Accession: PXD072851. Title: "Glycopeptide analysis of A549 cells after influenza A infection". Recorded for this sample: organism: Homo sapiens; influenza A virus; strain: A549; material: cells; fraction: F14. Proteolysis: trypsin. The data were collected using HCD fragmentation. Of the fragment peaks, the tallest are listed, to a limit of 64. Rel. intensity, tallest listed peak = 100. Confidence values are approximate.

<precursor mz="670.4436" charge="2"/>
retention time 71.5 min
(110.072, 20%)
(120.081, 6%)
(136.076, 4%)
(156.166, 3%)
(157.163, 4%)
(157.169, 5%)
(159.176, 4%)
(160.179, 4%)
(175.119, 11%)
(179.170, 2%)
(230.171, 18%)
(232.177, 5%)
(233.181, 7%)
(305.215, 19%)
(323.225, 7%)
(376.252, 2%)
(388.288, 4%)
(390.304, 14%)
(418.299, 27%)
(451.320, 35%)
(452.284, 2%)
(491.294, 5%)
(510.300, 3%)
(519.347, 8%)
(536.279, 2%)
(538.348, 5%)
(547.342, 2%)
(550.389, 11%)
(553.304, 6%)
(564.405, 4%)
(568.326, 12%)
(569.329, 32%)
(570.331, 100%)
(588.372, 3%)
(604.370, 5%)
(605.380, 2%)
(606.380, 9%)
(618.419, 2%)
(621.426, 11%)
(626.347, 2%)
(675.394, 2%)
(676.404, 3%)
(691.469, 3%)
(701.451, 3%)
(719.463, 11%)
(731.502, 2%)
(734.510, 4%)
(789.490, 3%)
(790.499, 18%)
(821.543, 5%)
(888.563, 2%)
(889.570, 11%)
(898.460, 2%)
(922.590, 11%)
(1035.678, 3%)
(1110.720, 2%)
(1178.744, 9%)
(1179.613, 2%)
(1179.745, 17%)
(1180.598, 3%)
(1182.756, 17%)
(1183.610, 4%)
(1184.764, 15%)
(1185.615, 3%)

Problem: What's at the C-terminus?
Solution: Lysine (K)

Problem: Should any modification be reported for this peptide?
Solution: Modified: yes (a TMTpro tag on the N-terminus and a TMTpro tag on K7).

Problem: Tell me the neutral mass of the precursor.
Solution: A neutral mass of 1338.873 Da follows from (m/z − 1.00728) × 2.

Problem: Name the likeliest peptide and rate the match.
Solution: {"[+304.2071]-ITVLASK[+304.2071]": "95%"}

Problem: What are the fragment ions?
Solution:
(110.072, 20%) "unassigned"
(120.081, 6%) "unassigned"
(136.076, 4%) "unassigned"
(156.166, 3%) "unassigned"
(157.163, 4%) "unassigned"
(157.169, 5%) "unassigned"
(159.176, 4%) "unassigned"
(160.179, 4%) "unassigned"
(175.119, 11%) "unassigned"
(179.170, 2%) "unassigned"
(230.171, 18%) "unassigned"
(232.177, 5%) "unassigned"
(233.181, 7%) "unassigned"
(305.215, 19%) "tag ion"
(323.225, 7%) "unassigned"
(376.252, 2%) "unassigned"
(388.288, 4%) "unassigned"
(390.304, 14%) "a1"
(418.299, 27%) "b1"
(451.320, 35%) "y1"
(452.284, 2%) "unassigned"
(491.294, 5%) "unassigned"
(510.300, 3%) "unassigned"
(519.347, 8%) "b2"
(536.279, 2%) "unassigned"
(538.348, 5%) "y2"
(547.342, 2%) "unassigned"
(550.389, 11%) "unassigned"
(553.304, 6%) "unassigned"
(564.405, 4%) "unassigned"
(568.326, 12%) "unassigned"
(569.329, 32%) "unassigned"
(570.331, 100%) "unassigned"
(588.372, 3%) "unassigned"
(604.370, 5%) "unassigned"
(605.380, 2%) "unassigned"
(606.380, 9%) "unassigned"
(618.419, 2%) "b3"
(621.426, 11%) "unassigned"
(626.347, 2%) "unassigned"
(675.394, 2%) "unassigned"
(676.404, 3%) "unassigned"
(691.469, 3%) "unassigned"
(701.451, 3%) "unassigned"
(719.463, 11%) "unassigned"
(731.502, 2%) "b4"
(734.510, 4%) "unassigned"
(789.490, 3%) "unassigned"
(790.499, 18%) "unassigned"
(821.543, 5%) "y5"
(888.563, 2%) "unassigned"
(889.570, 11%) "b6"
(898.460, 2%) "unassigned"
(922.590, 11%) "y6"
(1035.678, 3%) "unassigned"
(1110.720, 2%) "unassigned"
(1178.744, 9%) "unassigned"
(1179.613, 2%) "unassigned"
(1179.745, 17%) "unassigned"
(1180.598, 3%) "unassigned"
(1182.756, 17%) "unassigned"
(1183.610, 4%) "unassigned"
(1184.764, 15%) "unassigned"
(1185.615, 3%) "unassigned"